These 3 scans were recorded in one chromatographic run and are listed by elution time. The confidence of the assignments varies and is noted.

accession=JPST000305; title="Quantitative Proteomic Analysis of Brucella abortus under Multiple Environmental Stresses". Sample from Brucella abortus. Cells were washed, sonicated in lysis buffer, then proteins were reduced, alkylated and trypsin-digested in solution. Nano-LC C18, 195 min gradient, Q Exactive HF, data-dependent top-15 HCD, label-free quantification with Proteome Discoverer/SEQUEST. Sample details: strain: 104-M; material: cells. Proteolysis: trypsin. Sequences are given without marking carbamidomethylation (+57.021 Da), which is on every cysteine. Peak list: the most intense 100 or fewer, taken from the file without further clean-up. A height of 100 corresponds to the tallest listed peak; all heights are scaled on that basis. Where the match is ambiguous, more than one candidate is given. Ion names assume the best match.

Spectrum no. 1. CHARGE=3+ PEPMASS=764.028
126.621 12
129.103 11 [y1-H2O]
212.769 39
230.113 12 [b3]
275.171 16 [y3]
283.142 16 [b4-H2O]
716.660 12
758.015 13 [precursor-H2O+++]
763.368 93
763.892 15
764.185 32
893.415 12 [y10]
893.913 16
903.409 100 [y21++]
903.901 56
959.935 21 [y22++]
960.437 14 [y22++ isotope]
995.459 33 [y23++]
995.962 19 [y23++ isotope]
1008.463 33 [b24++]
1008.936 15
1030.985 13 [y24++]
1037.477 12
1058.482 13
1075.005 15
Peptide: AASAALGGAGGGGRPDMAQAGGPDGAK and a sodium ion in place of a proton (+21.982 Da), position not fixed by the fragments
Assignment confidence: about even, 40%

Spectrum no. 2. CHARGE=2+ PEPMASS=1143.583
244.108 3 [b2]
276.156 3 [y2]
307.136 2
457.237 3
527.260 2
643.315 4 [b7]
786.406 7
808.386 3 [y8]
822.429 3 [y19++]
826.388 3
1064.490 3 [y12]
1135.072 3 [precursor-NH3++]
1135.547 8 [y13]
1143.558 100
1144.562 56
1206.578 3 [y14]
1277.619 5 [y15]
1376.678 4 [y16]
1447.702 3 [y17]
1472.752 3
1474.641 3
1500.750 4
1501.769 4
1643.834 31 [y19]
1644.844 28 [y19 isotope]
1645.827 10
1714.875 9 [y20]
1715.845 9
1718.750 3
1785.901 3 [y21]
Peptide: WGVSAAAPVAVAAAGGAAPAAAAEEK with a sodium ion in place of a proton (+21.982 Da) (unlocalised)
Assignment confidence: about even, 40%

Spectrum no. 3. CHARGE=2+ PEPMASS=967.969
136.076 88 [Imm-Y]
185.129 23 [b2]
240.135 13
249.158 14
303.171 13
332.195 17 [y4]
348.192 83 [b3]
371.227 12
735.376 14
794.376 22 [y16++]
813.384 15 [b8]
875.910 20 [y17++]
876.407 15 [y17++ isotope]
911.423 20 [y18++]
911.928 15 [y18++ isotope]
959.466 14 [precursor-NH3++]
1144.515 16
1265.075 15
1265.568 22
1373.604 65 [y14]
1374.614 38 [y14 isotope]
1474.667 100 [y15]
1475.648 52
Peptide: IAYLTGGDDFFGPNLGGAK, carrying a sodium ion in place of a proton (+21.982 Da) at an undetermined site
Assignment confidence: about even, 40%